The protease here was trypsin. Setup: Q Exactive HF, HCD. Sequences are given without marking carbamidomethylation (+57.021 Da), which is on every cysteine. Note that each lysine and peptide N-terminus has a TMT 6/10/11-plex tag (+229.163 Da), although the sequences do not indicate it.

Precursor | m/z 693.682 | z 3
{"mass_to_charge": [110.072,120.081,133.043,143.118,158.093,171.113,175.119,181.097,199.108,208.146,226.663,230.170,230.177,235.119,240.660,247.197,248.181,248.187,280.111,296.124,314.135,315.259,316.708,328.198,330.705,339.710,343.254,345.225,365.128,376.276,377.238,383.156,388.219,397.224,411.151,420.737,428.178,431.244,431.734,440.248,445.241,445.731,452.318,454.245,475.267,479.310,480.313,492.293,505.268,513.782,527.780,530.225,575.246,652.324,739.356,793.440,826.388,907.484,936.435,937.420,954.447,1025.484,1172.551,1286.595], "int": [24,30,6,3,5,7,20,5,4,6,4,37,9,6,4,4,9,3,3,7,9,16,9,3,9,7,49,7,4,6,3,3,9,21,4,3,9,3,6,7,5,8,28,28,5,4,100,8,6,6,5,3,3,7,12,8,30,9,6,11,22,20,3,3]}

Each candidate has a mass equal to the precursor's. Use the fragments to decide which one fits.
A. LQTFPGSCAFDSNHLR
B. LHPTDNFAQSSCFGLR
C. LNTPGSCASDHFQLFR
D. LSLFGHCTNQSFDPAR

B
How many b and y ions does each candidate match? 2 for A, 19 for B, 2 for C and 2 for D.

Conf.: 99%
Fragment matches: b2 480.313 | b1 343.254 | cleaved tag 230.170 | y7 826.388 | Imm-F 120.081 | b6^2 454.245 | a2 452.318 | Imm-H 110.072 | y8 954.447 | b5^2 397.224 | y1 175.119 | y9 1025.484 | a1 315.259 | y6 739.356 | y8-17 937.420 | b4-18^2 330.705 | internal PTDN 428.178 | b5-18^2 388.219 | b6 907.484 | internal PTD 314.135 | b6-17^2 445.731 | y4 492.293 | b5 793.440 | y3 345.225 | y5 652.324 | internal GL 171.113 | b4^2 339.710 | internal PTD-18 296.124 | y8-18 936.435 | Imm-C(cam) 133.043 | internal HP 235.119 | b7^2 527.780 | y1-17 158.093 | y4-17 475.267 | b6-18^2 445.241 | internal PT-18 181.097 | internal PT 199.108 | internal CFG 365.128 | b2^2 240.660 | y11 1286.595 | y3-17 328.198 | y10 1172.551 | internal GL-28 143.118 | internal PTDNF 575.246